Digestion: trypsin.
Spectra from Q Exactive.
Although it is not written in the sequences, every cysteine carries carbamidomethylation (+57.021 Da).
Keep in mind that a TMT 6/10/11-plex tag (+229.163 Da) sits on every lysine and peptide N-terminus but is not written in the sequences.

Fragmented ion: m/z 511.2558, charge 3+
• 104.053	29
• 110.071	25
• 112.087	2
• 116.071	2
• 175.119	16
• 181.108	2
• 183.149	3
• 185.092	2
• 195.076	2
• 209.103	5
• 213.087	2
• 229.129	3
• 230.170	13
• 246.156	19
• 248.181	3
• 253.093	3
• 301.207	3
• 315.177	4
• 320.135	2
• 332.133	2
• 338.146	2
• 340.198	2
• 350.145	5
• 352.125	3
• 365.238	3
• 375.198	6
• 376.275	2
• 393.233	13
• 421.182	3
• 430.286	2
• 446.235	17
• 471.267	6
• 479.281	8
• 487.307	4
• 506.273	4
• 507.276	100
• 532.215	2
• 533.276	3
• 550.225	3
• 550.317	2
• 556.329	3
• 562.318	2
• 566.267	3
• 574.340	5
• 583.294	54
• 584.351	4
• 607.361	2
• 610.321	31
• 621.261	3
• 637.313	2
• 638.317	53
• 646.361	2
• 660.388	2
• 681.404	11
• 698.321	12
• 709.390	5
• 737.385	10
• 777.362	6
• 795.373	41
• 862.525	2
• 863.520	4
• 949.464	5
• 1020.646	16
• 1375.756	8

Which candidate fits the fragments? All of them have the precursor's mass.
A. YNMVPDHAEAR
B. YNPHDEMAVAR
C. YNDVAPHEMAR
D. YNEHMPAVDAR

A - YNMVPDHAEAR.

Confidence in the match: firm
Peak assignments: 104.053 = immonium M, 110.071 = immonium H, 112.087 = immonium R-NH3, 175.119 = y1, 181.108 = internal HA-CO, 185.092 = internal PD-CO, 209.103 = internal HA, 213.087 = internal PD, 229.129 = y2-NH3, 230.170 = cleaved tag, 246.156 = y2, 253.093 = internal DH, 320.135 = internal HAE-H2O, 338.146 = internal HAE, 350.145 = internal PDH, 365.238 = a1, 375.198 = y3, 393.233 = b1, 421.182 = internal PDHA, 446.235 = y4, 479.281 = a2, 507.276 = b2, 550.225 = internal PDHAE, 566.267 = y5-NH3, 583.294 = y5, 610.321 = a3, 621.261 = internal PDHAEA, 638.317 = b3, 698.321 = y6, 709.390 = a4, 737.385 = b4, 777.362 = y7-H2O, 795.373 = y7, 949.464 = b6